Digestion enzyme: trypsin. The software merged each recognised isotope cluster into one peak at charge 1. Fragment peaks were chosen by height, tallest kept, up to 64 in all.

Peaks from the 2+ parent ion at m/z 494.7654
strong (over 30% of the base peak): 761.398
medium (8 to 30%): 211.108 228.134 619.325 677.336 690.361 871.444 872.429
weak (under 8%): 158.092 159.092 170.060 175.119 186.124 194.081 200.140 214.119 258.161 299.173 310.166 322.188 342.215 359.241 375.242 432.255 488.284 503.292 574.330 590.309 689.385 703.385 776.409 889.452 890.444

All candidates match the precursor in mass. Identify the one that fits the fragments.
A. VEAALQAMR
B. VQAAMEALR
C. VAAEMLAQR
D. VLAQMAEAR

B
Matched fragment ions of the b and y series: 3 for A, 10 for B, 2 for C and 2 for D.

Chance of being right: 99%
What each peak is: 158.092: y1-NH3, 175.119: y1, 200.140: a2, 211.108: b2-NH3, 228.134: b2, 299.173: b3, 310.166: y5++, 342.215: y3-NH3, 359.241: y3, 488.284: y4, 619.325: y5, 690.361: y6, 761.398: y7, 871.444: y8-H2O, 872.429: y8-NH3, 889.452: y8